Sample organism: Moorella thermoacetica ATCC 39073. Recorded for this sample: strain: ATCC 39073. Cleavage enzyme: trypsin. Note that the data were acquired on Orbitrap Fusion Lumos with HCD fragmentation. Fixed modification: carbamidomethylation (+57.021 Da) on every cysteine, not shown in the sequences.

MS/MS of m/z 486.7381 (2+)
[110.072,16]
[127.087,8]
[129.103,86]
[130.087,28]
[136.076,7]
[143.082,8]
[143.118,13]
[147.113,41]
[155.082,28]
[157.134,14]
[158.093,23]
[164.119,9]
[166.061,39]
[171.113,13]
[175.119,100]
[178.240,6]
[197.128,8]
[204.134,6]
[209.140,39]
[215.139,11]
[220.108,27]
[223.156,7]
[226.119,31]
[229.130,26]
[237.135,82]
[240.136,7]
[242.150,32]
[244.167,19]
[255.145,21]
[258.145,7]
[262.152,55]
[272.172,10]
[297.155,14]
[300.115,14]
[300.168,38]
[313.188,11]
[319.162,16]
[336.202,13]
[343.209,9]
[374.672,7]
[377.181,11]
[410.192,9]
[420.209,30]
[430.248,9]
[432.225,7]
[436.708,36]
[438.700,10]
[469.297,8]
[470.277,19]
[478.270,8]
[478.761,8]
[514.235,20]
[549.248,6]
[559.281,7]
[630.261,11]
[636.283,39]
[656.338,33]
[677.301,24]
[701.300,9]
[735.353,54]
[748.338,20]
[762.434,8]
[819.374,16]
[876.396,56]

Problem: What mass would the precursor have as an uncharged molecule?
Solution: (m/z − 1.00728) × 2 = 971.462 Da.

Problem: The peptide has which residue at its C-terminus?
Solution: Arginine, R.

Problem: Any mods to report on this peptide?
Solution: None.

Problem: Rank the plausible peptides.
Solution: CRPSEAPR, 98%

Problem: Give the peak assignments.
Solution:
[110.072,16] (none)
[127.087,8] (none)
[129.103,86] (none)
[130.087,28] (none)
[136.076,7] (none)
[143.082,8] (none)
[143.118,13] (none)
[147.113,41] (none)
[155.082,28] (none)
[157.134,14] (none)
[158.093,23] (y1-NH3)
[164.119,9] (none)
[166.061,39] (none)
[171.113,13] (none)
[175.119,100] (y1)
[178.240,6] (none)
[197.128,8] (none)
[204.134,6] (none)
[209.140,39] (none)
[215.139,11] (none)
[220.108,27] (none)
[223.156,7] (none)
[226.119,31] (none)
[229.130,26] (none)
[237.135,82] (none)
[240.136,7] (none)
[242.150,32] (none)
[244.167,19] (none)
[255.145,21] (y2-NH3)
[258.145,7] (none)
[262.152,55] (none)
[272.172,10] (y2)
[297.155,14] (none)
[300.115,14] (b2-NH3)
[300.168,38] (none)
[313.188,11] (none)
[319.162,16] (none)
[336.202,13] (none)
[343.209,9] (y3)
[374.672,7] (none)
[377.181,11] (none)
[410.192,9] (none)
[420.209,30] (none)
[430.248,9] (none)
[432.225,7] (none)
[436.708,36] (none)
[438.700,10] (none)
[469.297,8] (none)
[470.277,19] (none)
[478.270,8] (none)
[478.761,8] (none)
[514.235,20] (none)
[549.248,6] (none)
[559.281,7] (y5)
[630.261,11] (b5)
[636.283,39] (none)
[656.338,33] (y6)
[677.301,24] (none)
[701.300,9] (b6)
[735.353,54] (none)
[748.338,20] (none)
[762.434,8] (none)
[819.374,16] (none)
[876.396,56] (none)

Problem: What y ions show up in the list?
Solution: y1, y2, y3, y5 and y6.

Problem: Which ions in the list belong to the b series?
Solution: b5 and b6.